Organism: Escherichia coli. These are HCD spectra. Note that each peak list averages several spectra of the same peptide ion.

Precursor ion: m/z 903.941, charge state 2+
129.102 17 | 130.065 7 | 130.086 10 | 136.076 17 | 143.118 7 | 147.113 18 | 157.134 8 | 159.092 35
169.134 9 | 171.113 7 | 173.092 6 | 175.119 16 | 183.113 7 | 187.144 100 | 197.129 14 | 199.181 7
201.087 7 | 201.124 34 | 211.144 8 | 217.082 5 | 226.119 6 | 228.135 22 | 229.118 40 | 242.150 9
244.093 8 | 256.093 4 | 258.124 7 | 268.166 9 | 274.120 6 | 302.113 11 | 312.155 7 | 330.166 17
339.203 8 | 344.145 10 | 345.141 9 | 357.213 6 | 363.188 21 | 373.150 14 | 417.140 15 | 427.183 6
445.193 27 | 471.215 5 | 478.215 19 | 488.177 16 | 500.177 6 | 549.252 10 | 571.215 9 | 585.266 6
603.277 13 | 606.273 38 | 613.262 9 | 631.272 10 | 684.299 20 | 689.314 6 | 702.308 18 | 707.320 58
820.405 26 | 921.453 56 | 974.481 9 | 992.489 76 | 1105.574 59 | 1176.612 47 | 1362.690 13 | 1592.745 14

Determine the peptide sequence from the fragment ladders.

The uncharged mass of the precursor at m/z 903.941 (2+) is 1805.867 Da.

y series, C-terminal residue first, counted from water plus a proton (19.018):
y1 147.113: +128.095 = K
y3 363.188: +216.075 = a gap that fits C + L/I, or D + T, or E + S (order open)
y4 478.215: +115.027 = D
y5 549.252: +71.037 = A
y6 606.273: +57.021 = G
y7 707.320: +101.047 = T
y8 820.405: +113.085 = L/I
y9 921.453: +101.048 = T
y10 992.489: +71.036 = A
y11 1105.574: +113.085 = L/I
y12 1176.612: +71.038 = A
y13 1362.690: +186.078 = W
y15 1592.745: +230.055 = maybe D + D
Step from the last y ion to MH+: 214.13 = a gap that fits L/I + T (order open)

b-ion series, N-terminus onward, starting at 1.007 (a proton):
b? 330.166: +329.159 = a stretch of undetermined residues
b? 445.193: +115.027 = D
b? 631.272: +186.079 = W
b? 702.308: +71.036 = A

b 330.166 plus y 1592.745 differs from the neutral mass plus two protons by 115.03 = D

That gives [214.13 Da]DDWALATLTGAD[216.075 Da]K; these steps do not settle the rest. I and L are not distinguished.

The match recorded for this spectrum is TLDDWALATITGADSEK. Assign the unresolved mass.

214.13 Da is TL, whose residues add up to 214.132.
216.075 Da is SE, whose residues add up to 216.075.
The whole peptide comes to 1805.868 Da, against 1805.867 measured.

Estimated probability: 0.99
Ion assignments: 129.102 is y1-H2O; 130.086 is y1-NH3; 147.113 is y1; 159.092 is imm. W; 173.092 is int AT; 187.144 is a2; 197.129 is b2-H2O; 201.124 is int LD-CO; 217.082 is int SE; 229.118 is int LD; 244.093 is int GAD; 258.124 is int WA; 274.120 is int DW-CO; 302.113 is int DW; 312.155 is b3-H2O; 330.166 is b3; 344.145 is int LDD; 345.141 is int TGAD; 357.213 is int ALAT; 363.188 is y3; 373.150 is int DWA; 417.140 is int DDW; 427.183 is b4-H2O; 445.193 is b4; 478.215 is y4; 488.177 is int DDWA; 549.252 is y5; 603.277 is a5; 606.273 is y6; 613.262 is b5-H2O; 631.272 is b5; 684.299 is b6-H2O; 689.314 is y7-H2O; 702.308 is b6; 707.320 is y7; 820.405 is y8; 921.453 is y9; 974.481 is y10-H2O; 992.489 is y10; 1105.574 is y11; 1176.612 is y12; 1362.690 is y13; 1592.745 is y15